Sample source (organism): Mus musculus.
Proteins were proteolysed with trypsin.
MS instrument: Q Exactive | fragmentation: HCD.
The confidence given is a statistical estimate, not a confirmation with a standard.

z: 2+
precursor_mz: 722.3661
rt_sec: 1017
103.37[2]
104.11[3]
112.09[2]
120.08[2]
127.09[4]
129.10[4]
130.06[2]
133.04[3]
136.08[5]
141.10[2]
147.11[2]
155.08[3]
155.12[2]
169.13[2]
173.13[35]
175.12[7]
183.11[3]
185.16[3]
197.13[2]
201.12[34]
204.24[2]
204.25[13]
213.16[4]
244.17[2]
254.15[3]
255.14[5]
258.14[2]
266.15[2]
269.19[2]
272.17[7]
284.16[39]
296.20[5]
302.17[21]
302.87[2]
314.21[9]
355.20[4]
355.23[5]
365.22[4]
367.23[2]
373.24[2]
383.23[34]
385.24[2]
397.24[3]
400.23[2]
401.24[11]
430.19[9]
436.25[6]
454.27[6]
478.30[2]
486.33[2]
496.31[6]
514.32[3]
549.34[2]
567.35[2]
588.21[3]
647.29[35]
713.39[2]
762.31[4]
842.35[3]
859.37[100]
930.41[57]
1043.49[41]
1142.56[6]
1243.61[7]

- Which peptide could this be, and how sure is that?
  SITVLAPDSC(cam)QPR
Probability: 99%

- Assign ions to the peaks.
  175.12	y1
272.17	y2
400.23	y3
647.29	y5
762.31	y6
859.37	y7
430.19	y7^2
930.41	y8
1043.49	y9
1142.56	y10
1243.61	y11
201.12	b2
302.17	b3
401.24	b4
514.32	b5
255.14	y2-NH3
842.35	y7-NH3
183.11	b2-H2O
284.16	b3-H2O
383.23	b4-H2O
496.31	b5-H2O
567.35	b6-H2O
173.13	a2
373.24	a4
486.33	a5
185.16	VL-CO internal
213.16	VL internal
296.20	ITV-H2O internal
314.21	ITV internal
385.24	TVLA internal
588.21	PDSC(cam)Q internal
112.09	R-NH3 immonium
133.04	C(cam) immonium

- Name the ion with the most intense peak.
  At m/z 859.37 the ion is y7, which denotes the last 7 residues (PDSCQPR), charge 1+.

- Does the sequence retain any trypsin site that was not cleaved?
  No, none.